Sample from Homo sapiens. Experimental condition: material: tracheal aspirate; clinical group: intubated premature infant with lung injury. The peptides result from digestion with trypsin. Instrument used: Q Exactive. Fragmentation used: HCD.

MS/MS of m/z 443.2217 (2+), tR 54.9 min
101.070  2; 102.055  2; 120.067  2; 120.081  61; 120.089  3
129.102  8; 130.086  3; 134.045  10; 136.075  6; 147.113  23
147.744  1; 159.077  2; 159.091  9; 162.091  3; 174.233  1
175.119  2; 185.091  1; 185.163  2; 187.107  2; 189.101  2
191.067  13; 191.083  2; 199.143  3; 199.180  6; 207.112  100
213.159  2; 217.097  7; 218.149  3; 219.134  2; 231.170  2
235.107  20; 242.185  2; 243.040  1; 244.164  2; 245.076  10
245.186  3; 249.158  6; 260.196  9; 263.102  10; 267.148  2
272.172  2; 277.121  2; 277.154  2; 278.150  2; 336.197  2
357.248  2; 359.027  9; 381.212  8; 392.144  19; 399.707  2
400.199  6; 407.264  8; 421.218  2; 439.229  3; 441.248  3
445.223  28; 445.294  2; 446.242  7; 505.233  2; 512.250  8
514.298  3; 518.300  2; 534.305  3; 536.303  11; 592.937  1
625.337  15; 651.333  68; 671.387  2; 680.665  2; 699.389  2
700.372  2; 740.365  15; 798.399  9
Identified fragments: 207.112 -> a2; 651.333 -> y5; 120.081 -> immonium F; 147.113 -> y1; 235.107 -> b2; 392.144 -> internal-FDE; 536.303 -> y4; 263.102 -> internal-FD; 245.076 -> internal-DE; 798.399 -> y6; 260.196 -> y2; 407.264 -> y3; 129.102 -> y1-H2O; 217.097 -> b2-H2O; 130.086 -> y1-NH3; 399.707 -> y6²⁺; 102.055 -> immonium E; 518.300 -> y4-H2O; 242.185 -> y2-H2O
Ranked matches:
* SFDEFIK (0.99)
PTMs: none
Chemical formula: C42H60N8O13
Calculated monoisotopic mass: 884.4280 Da
Explained intensity: 62%
Backbone bonds with an ion: 6 of 6
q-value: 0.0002
Protein match: Plastin-2 (LCP1, P13796)
Protein's organism: Homo sapiens
Residues the ladder does not order: none